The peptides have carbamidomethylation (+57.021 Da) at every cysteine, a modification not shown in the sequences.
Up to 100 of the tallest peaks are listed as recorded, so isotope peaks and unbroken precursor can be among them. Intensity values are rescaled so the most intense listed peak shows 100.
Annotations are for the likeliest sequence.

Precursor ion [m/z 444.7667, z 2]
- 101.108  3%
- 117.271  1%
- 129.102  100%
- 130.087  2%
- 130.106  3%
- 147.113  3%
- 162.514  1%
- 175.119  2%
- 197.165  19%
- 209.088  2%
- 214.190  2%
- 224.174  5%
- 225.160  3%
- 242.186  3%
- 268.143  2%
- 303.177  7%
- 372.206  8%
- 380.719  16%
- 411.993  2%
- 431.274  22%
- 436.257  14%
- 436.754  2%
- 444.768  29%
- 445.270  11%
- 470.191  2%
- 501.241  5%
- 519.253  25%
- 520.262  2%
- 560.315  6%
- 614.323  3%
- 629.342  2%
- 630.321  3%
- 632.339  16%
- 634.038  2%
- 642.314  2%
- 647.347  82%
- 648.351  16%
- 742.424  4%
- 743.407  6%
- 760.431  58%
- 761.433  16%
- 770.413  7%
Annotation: 129.102 is y1-H2O, 647.347 is y5, 760.431 is y6, 444.768 is precursor++, 431.274 is y3, 761.433 is y6 isotope, 380.719 is y6++, 648.351 is y5 isotope, 436.257 is precursor-NH3++, 445.270 is precursor++ isotope, 372.206 is y6-NH3++, 560.315 is y4, 743.407 is y6-NH3, 501.241 is int. SEQR, 224.174 is b2-H2O, 742.424 is b6, 101.108 is a1, 130.106 is y1-H2O isotope, 242.186 is b2, 147.113 is y1, 630.321 is y5-NH3, 225.160 is b2-NH3, 130.087 is y1-NH3, 629.342 is y5-H2O, 214.190 is a2
Top hit: KLSEQRK
Estimated probability: 0.99
Modifications: none | Elemental formula: C37H69N13O12 | Calculated monoisotopic mass: 887.5189 Da | Bonds covered: 5 of 6 | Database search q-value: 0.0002 | Source protein: Carbonyl reductase [NADPH] 1 (CBR1, P16152) | Measured neutral mass: 887.519 Da | Residues the ladder does not order: Q5-R6

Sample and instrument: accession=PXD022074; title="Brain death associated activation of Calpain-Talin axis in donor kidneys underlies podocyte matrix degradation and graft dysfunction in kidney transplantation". Taxon: Homo sapiens. Conditions of this sample: run type: fraction series; material: kidney cortex biopsy, pooled; fraction: gel slice 17. Proteins were cut into peptides with trypsin. The instrument in this experiment was Q Exactive HF.